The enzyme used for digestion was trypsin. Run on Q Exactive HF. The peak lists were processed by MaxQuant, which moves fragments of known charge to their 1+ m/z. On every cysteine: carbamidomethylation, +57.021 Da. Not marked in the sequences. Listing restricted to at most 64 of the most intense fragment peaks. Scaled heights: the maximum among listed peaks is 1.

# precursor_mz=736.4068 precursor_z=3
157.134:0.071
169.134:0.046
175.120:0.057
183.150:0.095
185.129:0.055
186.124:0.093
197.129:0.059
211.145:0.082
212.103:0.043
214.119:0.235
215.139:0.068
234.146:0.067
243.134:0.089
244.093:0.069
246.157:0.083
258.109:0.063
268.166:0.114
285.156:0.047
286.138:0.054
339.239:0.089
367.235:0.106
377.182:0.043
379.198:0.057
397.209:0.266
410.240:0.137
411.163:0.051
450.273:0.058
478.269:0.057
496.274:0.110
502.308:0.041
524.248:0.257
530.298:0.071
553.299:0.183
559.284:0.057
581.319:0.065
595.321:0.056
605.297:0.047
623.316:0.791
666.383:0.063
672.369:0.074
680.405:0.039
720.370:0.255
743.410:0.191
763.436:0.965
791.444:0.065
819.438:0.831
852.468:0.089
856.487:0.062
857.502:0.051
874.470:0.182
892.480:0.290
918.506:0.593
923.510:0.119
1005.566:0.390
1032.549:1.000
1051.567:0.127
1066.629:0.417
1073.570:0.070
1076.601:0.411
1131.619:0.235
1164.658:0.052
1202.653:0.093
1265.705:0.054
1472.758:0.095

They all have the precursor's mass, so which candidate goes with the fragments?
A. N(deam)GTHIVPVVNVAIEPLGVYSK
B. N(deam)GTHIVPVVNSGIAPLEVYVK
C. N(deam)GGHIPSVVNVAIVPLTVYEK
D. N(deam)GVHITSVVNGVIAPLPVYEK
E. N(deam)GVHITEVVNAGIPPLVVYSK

A, i.e. N(deam)GTHIVPVVNVAIEPLGVYSK.

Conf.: highly likely
Peaks accounted for:
1032.549	b10
763.436	y7
819.438	b8
623.316	b6
918.506	b9
1076.601	y10
1005.566	y9
892.480	y8
397.209	y3
524.248	b5
720.370	b7
214.119	VN internal
1131.619	b11
553.299	y5
874.470	y8-H2O
410.240	PVVN internal
268.166	PLG internal
496.274	y4
367.235	PLGV internal
183.150	PL-CO internal
1202.653	b12
186.124	VN-CO internal
243.134	IE internal
211.145	PL internal
530.298	PLGVY internal
157.134	AI-CO internal
215.139	IE-CO internal
234.146	y2
791.444	a8
666.383	y6
197.129	VP internal
379.198	y3-H2O
478.269	y4-H2O
595.321	a6
185.129	AI internal
411.163	b4
285.156	NVA internal
169.134	VP-CO internal